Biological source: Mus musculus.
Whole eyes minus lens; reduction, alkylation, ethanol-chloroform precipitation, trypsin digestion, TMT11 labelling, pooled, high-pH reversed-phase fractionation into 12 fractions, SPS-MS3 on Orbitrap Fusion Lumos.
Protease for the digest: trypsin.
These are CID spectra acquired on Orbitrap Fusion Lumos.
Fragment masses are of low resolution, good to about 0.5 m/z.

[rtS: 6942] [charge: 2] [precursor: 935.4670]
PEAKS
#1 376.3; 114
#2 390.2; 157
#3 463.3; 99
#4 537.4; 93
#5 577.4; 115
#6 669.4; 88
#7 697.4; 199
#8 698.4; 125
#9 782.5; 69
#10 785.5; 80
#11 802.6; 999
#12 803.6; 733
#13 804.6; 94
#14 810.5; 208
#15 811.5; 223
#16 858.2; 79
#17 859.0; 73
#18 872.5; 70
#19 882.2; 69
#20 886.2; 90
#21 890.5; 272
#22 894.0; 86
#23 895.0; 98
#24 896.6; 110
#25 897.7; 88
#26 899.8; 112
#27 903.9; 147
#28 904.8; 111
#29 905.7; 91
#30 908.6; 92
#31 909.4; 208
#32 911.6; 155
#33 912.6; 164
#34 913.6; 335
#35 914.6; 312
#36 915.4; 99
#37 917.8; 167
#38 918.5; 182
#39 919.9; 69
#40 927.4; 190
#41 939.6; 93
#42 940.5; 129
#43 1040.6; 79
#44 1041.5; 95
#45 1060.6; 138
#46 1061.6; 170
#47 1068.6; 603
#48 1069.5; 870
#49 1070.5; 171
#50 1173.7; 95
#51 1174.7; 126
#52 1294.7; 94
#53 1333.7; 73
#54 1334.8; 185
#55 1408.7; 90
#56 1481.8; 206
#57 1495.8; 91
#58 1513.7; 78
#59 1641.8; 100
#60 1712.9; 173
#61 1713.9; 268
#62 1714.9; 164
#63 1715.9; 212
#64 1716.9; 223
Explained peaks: y1 (376.3); y2 (463.3); y3 (577.4); y5 (802.6); y7 (1060.6); y8 (1173.7); y9 (1333.7); b1 (390.2); b2 (537.4); b3 (697.4); b4 (810.5); b5 (939.6); b6 (1068.6); y5-NH3 (785.5); y6-H2O (913.6); a3 (669.4); a4 (782.5); a6 (1040.6)
Ranked matches:
1. [+229.1629]-C[+57.0215]FC[+57.0215]LEEPQNSK[+229.1629], probability 0.99
PTMs: a TMT 6/10/11-plex tag on the N-terminus, carbamidomethylation on C1, carbamidomethylation on C3 and a TMT 6/10/11-plex tag on K11 | Matched intensity: 32% | Bonds covered: 9 of 10 | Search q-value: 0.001 | Taxon: Mus musculus | Order taken from the database: P7-Q8